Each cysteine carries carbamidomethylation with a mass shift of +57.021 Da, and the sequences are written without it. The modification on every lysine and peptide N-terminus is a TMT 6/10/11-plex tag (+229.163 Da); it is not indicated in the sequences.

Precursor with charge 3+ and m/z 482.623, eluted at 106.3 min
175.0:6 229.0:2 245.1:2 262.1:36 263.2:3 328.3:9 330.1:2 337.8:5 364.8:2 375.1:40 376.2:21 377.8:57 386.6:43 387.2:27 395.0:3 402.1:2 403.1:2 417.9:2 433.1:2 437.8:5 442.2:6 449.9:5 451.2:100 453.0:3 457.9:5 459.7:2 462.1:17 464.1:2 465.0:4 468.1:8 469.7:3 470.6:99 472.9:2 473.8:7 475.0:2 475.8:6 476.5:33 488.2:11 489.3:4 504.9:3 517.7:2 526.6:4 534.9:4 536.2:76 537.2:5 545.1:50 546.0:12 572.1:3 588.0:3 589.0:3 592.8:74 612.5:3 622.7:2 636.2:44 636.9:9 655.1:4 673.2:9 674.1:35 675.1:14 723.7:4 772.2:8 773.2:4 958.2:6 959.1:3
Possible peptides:
1. GALTTVEGLISR (0.99)
Intensity explained: 81% | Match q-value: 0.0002 | Species: Mus musculus | Residues whose order the peaks leave open: G1-T4, G8-L9
Fragment assignments:
y1+ 175.0
y2+ 262.1
a2+ 330.1
y6++ 337.8
y3+ 375.1
b6-H2O++ 377.8
b6++ 386.6
y7++ 387.2
y8++ 437.8
b7++ 451.2
b8-H2O++ 470.6
prec-H2O+++ 476.5
y4+ or y9++ 488.2
b9++ 536.2
y5+ 545.1
y5+ isotope 546.0
b4+ 572.1
b10++ 592.8
b11++ 636.2
b5+ 673.2
y6+ 674.1
y6+ isotope 675.1
b6+ 772.2

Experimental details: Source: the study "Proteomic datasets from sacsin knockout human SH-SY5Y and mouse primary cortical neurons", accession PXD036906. Sample: Mus musculus. Enzymatic digestion was performed using trypsin. Ion dissociation was performed by CID. Fragment tolerance: 0.5 m/z.